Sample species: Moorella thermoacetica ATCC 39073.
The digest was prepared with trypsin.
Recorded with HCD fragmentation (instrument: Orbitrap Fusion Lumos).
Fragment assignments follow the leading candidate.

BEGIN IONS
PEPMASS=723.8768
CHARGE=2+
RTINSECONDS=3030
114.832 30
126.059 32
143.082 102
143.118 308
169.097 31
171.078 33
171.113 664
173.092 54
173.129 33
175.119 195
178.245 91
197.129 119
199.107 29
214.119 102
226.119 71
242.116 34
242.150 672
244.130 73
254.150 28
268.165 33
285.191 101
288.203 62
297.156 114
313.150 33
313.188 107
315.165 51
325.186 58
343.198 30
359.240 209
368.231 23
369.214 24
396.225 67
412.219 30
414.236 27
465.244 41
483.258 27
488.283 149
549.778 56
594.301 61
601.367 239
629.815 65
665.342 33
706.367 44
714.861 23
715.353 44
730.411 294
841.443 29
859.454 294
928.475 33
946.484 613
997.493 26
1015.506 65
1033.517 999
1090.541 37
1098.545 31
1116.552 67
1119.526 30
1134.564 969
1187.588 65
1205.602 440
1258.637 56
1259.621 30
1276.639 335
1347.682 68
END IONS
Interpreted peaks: 175.119 -> y1 +R, 288.203 -> y2 +L, 359.240 -> y3 +A, 488.283 -> y4 +E, 601.367 -> y5 +L, 730.411 -> y6 +E, 859.454 -> y7 +E, 946.484 -> y8 +S, 1033.517 -> y9 +S, 1134.564 -> y10 +T, 1205.602 -> y11 +A, 1276.639 -> y12 +A, 1347.682 -> y13 +A, 171.113 -> b2 +VA, 242.150 -> b3 +A, 313.188 -> b4 +A, 414.236 -> b5 +T, 841.443 -> y7-H2O, 928.475 -> y8-H2O, 1015.506 -> y9-H2O, 1116.552 -> y10-H2O, 1187.588 -> y11-H2O, 594.301 -> y11-H2O++, 1258.637 -> y12-H2O, 1259.621 -> y12-NH3, 629.815 -> y12-H2O++, 665.342 -> y13-H2O++, 396.225 -> b5-H2O, 483.258 -> b6-H2O, 143.118 -> a2, 285.191 -> a4, 143.082 -> internal AA, 173.092 -> internal AT, 214.119 -> internal AAA, 226.119 -> internal AAT-H2O, 244.130 -> internal AAT, 315.165 -> internal AAAT
Candidate: VAAATSSEELEALR [0.99]
PTMs: none
Formula: C60H103N17O24
Precursor mass error: +2.0 ppm
Share of listed intensity explained: 87%
Backbone bonds with an ion: 13 of 13
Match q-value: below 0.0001
Observed mass: 1445.739 Da
Stretches of unproven order: none